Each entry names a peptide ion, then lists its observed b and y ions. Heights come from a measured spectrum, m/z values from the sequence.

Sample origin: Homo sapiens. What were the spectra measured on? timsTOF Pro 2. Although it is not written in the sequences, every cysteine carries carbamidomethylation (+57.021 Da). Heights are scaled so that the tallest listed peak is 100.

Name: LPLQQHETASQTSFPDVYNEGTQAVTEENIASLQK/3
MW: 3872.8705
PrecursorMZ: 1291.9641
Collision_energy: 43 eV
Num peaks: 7
475.287 67 y(4)
546.325 68 y(5)
773.452 35 y(7)
890.929 90 b(16)++
1031.537 26 y(9)
1322.120 51 b(24)++
1371.654 100 b(25)++

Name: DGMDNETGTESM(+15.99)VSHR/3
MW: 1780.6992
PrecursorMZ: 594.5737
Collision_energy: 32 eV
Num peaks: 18
312.178 79 y(2)
399.210 57 y(3)
419.123 74 b(4)
431.198 100 y(7)++
481.722 89 y(8)++
498.278 69 y(4)
510.232 59 y(9)++
560.756 80 y(10)++
625.278 42 y(11)++
645.314 38 y(5)
662.209 37 b(6)
682.299 56 y(12)++
732.346 78 y(6)
739.812 83 y(13)++
763.256 86 b(7)
861.388 54 y(7)
1019.457 58 y(9)
1050.368 51 b(10)

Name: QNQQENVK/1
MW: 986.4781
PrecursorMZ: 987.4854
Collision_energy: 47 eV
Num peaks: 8
243.109 78 b(2)
371.167 82 b(3)
489.267 100 y(4)
499.226 57 b(4)
617.325 17 y(5)
628.269 30 b(5)
745.384 41 y(6)
859.427 47 y(7)